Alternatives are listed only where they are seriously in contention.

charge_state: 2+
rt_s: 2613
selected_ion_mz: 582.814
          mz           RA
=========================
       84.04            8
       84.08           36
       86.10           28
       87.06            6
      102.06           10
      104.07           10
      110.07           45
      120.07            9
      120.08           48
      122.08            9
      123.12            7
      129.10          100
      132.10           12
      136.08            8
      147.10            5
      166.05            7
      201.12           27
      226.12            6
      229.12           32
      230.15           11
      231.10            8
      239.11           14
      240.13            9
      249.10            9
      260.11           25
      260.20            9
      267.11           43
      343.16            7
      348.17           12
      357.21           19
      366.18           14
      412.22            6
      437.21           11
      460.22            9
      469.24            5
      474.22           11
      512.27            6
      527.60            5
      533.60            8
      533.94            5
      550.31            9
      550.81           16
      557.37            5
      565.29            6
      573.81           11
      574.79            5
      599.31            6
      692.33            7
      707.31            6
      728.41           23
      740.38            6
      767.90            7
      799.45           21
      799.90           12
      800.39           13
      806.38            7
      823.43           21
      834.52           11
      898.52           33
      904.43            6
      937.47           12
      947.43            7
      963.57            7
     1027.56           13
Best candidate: HEVAPPRLVM[Oxidation] [0.99]
Matched intensity: 39%
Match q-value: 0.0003
Species: Homo sapiens
Precursor neutral mass: 1163.613 Da
Order not fixed by the main ion series: P5-V9
Fragment matches:
166.05 → y1+
728.41 → y6+
799.45 → y7+
898.52 → y8+
1027.56 → y9+
267.11 → b2+
366.18 → b3+
437.21 → b4+
201.12 → y2-CH4SO+
834.52 → y8-CH4SO+
963.57 → y9-CH4SO+
249.10 → b2-H2O+
348.17 → b3-H2O+
239.11 → a2+
550.81 → precursor-CH4SO++
573.81 → precursor-H2O++
84.04 → imm(E-H2O)
86.10 → imm(L/I)
102.06 → imm(E)
110.07 → imm(H)

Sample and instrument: This sample is of Homo sapiens origin. The study asks how the aminopeptidase ERAP2 shapes the peptide repertoire presented by HLA-B*40:02, an MHC class I allele linked to ankylosing spondylitis. HLA-B*40:02-bound peptides from wild-type and CRISPR ERAP2-knockout C1R-B*40:02 transfectant cells were compared by label-free quantitative LC-MS/MS, with three independent preparations per cell line. Recorded for this sample: strain: HMy2.C1R transfected with HLA-B*40:02; material: B lymphoblastoid cells; extract: HLA class I-bound peptides (W6/32 immunoaffinity, acid elution). Which protease was used? None; the peptides were measured undigested. The measurements used Q Exactive as the mass spectrometer and HCD for fragmentation.